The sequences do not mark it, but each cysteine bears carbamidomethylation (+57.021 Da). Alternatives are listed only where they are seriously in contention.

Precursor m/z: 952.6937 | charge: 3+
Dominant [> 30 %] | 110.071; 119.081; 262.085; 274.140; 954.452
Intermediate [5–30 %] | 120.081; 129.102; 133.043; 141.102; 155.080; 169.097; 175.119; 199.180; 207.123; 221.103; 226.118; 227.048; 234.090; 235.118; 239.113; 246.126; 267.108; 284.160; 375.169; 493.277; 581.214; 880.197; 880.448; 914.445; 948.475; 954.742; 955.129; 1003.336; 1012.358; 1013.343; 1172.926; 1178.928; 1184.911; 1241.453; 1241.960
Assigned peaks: y1 +R = 175.119; y4 +MCD = 581.214; y7 +FCD = 1003.336; y15 2+ = 1012.358; y18 2+ +CGQ = 1184.911; y19 2+ +I = 1241.453; b2 +TC = 262.085; b3 +I = 375.169; a2 = 234.090; imm(H) = 110.071; imm(F) = 120.081; imm(C(cam)) = 133.043; y19 2+ isotope = 1241.960
Best candidate: TCIICGQPHHEEEMMFCDMCDR
Confidence in the match: 0.90
Alternative assignments: none found
Mods: only the fixed ones
Chemical formula: C113H174N34O39S7
Explained intensity: 41%
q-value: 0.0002
From protein: PHD finger protein 10 (PHF10, Q8WUB8)
Location: 435-456
Species: Homo sapiens
Precursor neutral mass: 2855.059 Da
Order not fixed by the main ion series: T1-C2, C5-Q7, P8-M15, F16-D18, M19-D21

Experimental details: The specimen is from Homo sapiens. The digesting enzyme was trypsin. Precursors were fragmented using HCD; instrument: Q Exactive.